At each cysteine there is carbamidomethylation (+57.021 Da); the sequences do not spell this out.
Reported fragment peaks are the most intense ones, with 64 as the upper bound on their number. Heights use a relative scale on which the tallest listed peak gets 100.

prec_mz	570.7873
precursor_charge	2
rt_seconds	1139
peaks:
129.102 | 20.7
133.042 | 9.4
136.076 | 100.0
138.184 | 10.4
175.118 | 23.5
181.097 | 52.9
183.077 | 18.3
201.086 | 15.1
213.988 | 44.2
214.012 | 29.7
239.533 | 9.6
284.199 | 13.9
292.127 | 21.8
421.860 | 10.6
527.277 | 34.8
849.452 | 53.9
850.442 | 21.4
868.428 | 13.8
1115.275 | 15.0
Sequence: YQPPQPPEGK [tentative, 60%]
Precursor neutral mass: 1139.560 Da
Peak assignments:
- y1-H2O, 129.102
- imm(Y), 136.076
- b2, 292.127
- y5, 527.277
- y8, 849.452

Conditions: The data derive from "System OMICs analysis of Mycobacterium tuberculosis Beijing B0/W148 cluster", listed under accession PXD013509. Sample origin: Mycobacterium tuberculosis. Recorded for this sample: material: cells; medium: Middlebrook 7H9 with OADC; extract: whole-cell lysate, in-gel trypsin digest. Protease used: trypsin. Mass spectrometer: Q Exactive.